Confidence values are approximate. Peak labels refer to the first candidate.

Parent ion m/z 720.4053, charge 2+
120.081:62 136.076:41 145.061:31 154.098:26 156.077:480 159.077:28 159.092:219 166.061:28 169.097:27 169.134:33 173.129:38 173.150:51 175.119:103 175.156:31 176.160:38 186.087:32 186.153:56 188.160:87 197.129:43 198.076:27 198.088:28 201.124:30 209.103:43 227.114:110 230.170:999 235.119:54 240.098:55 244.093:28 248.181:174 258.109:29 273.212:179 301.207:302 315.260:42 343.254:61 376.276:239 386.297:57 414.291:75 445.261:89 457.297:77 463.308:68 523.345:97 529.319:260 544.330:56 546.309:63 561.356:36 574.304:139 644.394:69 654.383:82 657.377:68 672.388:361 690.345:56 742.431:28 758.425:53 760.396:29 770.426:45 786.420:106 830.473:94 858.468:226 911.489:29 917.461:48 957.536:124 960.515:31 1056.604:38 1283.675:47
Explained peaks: y1 +K(+229.16) 376.276, y2 +F 523.345, y3 +M 654.383, y5 +QE 911.489, b1 +(+229.16)-A 301.207, b2 +I 414.291, b3 +D 529.319, b4 +Q 657.377, b5 +E 786.420, b6 +M 917.461, a1 273.212, a2 386.297, a5 758.425, F immonium 120.081, cleaved tag 230.170
Match: (+229.16)-AIDQEMFK(+229.16)
Reliability: 0.99
Modifications: a TMT 6/10/11-plex tag on the N-terminus and a TMT 6/10/11-plex tag on K8
Formula: C59[13C]8H108N12[15N]2O18S
Theoretical neutral mass: 1438.7896 Da
Error: +4.5 ppm
Cleavages seen: 7 of 7
Source protein: Glycine N-acyltransferase-like protein (Gm4952, Q5FW57)
Residues whose order the peaks leave open: none

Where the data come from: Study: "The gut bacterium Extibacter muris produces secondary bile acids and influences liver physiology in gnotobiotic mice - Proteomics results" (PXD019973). Species: Mus musculus. Conditions of this sample: material: liver. Digestion enzyme: trypsin. The instrument was Q Exactive HF.